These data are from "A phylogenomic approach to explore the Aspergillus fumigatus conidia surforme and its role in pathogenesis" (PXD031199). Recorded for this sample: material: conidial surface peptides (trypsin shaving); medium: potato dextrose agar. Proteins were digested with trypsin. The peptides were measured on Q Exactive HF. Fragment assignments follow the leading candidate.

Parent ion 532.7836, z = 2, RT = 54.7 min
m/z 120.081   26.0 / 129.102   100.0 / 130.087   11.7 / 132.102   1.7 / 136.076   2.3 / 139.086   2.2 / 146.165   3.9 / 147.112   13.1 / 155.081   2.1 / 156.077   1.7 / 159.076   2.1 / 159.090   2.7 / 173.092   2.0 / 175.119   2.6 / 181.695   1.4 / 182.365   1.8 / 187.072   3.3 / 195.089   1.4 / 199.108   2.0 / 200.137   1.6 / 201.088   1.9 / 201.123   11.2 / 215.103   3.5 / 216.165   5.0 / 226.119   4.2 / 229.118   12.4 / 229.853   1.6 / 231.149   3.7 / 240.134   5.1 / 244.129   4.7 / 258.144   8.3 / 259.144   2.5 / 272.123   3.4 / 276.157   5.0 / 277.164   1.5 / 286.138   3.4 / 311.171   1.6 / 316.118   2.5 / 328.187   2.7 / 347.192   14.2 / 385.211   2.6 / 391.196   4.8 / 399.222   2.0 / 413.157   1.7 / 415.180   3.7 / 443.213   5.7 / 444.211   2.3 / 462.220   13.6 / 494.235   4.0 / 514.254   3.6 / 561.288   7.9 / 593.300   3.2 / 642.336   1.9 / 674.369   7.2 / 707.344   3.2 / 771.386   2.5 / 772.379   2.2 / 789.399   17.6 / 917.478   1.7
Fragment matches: 147.112 [y1], 276.157 [y2], 347.192 [y3], 462.220 [y4], 561.288 [y5], 674.369 [y6], 917.478 [y8], 391.196 [b3], 789.399 [b7], 129.102 [y1-H2O], 130.087 [y1-NH3], 258.144 [y2-H2O], 444.211 [y4-H2O], 771.386 [y7-H2O], 259.144 [b2-NH3], 244.129 [b4-NH3^2+], 772.379 [b7-NH3], 286.138 [VDA internal], 328.187 [DIV internal], 399.222 [IVDA internal], 415.180 [VDAE internal], 443.213 [DIVD internal], 120.081 [Imm-F]
Sequence: FKDIVDAEK, 99%
Backbone bonds with an ion: 7 of 8
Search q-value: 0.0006
Source protein: chitinase (NFIA_070090, A1D7Z4)
Residues: 390-398